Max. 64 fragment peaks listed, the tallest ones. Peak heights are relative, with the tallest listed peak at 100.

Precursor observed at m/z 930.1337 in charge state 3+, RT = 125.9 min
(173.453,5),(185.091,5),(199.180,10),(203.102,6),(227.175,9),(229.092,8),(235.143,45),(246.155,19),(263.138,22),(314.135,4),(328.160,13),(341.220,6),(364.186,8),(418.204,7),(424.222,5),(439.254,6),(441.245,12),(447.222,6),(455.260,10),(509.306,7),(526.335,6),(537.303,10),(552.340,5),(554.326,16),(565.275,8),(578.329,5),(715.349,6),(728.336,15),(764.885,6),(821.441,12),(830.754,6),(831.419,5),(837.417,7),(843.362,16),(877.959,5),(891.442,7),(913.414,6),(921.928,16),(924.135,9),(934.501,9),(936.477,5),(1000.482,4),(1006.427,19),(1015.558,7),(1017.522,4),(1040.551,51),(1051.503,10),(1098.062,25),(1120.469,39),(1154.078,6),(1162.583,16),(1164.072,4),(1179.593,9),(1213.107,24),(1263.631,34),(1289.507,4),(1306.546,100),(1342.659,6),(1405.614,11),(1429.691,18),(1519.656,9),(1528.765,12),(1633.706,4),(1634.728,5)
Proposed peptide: VYTTEDPDLLIVSYKDDATAFNGLK, probability 0.99
Modified residues: none
Calculated monoisotopic mass: 2787.3855 Da
Precursor error: -2.2 ppm
Share of listed intensity explained: 45%
Bonds covered: 15 of 24
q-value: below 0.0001
Protein: Phosphoribosylaminoimidazole-succinocarboxamide synthase (purC, A0A3E2VFG3)
Residues: 15-39
Fragment ions: y19^2 (1040.55); a2 (235.14); y23^2 (1263.63); y20^2 (1098.06); y22^2 (1213.11); b2 (263.14); y13 (1429.69); y21^2 (1162.58); y8 (821.44); y14 (1528.77); y10 (1051.50); y11 (1179.59); precursor-18^3 (924.14); y17^2 (934.50); b3 (364.19); internal TT (203.10); y14^2 (764.89); y12 (1342.66); internal PDLL (439.25); y21-17^2 (1154.08); y13^2 (715.35); b4-18 (447.22); y9 (936.48); y5 (578.33); internal TT-18 (185.09); internal PDLLI (552.34); y16^2 (877.96)
Likely co-fragmented peptide: ILNNVWNYDYFGDAR, charge 2, m/z 930.44; its peaks: b2 (227.18); y2 (246.16); b3 (341.22); y4 (418.20); b4 (455.26); b5 (554.33); y5 (565.28); y6 (728.34); y7 (843.36); y8 (1006.43); y9 (1120.47); y10 (1306.55); y11 (1405.61); y12 (1519.66); y13 (1633.71)

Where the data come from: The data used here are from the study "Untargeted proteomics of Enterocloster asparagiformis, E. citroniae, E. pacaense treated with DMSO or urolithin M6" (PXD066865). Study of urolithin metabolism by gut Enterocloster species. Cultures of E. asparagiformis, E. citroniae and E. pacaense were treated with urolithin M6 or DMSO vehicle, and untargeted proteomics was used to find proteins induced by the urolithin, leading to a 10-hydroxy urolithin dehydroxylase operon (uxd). Proteins were subjected to digestion with trypsin. Measurements were performed with Orbitrap Fusion as the instrument.